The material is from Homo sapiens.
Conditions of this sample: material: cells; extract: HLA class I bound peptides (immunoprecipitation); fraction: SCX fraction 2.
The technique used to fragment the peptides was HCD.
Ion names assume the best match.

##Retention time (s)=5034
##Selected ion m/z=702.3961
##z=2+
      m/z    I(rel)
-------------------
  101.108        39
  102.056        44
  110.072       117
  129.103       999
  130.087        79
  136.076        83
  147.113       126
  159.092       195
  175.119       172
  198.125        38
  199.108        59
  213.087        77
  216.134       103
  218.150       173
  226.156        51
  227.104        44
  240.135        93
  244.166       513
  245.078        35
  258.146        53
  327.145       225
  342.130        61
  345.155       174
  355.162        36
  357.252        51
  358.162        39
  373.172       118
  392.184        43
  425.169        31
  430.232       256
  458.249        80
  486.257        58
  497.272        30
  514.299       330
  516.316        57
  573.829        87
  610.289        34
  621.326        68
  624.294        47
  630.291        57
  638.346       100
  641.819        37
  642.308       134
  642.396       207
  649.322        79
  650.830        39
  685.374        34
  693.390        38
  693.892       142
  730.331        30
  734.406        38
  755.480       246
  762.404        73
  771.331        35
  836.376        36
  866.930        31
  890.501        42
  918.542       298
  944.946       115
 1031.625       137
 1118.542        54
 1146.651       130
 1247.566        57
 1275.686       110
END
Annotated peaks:
175.119	y1 +R
514.299	y4 +PIQ[Deamidated]
642.396	y5 +K
755.480	y6 +L
918.542	y7 +Y
1031.625	y8 +L
516.316	y8^2+
1146.651	y9 +D
573.829	y9^2+
1275.686	y10 +E
638.346	y10^2+
258.146	b2 +KE
373.172	b3 +D
486.257	b4 +L
649.322	b5 +Y
762.404	b6 +L
890.501	b7 +K
497.272	y4-17
240.135	b2-18
355.162	b3-18
101.108	a1
621.326	a5
734.406	a6
693.390	precursor-18^2+
693.892	precursor-17^2+
358.162	int EDL
392.184	int DLY
102.056	imm. E
136.076	imm. Y
Rank 1: KEDLYLKPIQ[Deamidated]R, probability 0.99
Modified residues: deamidation on Q10 | Chemical formula: C64H106N16O19 | Theoretical neutral mass: 1402.7820 Da | Intensity explained: 41% | Source protein: Elongation factor 2 (EEF2, P13639) | Protein's organism: Homo sapiens | Residues the ladder does not order: P8-Q10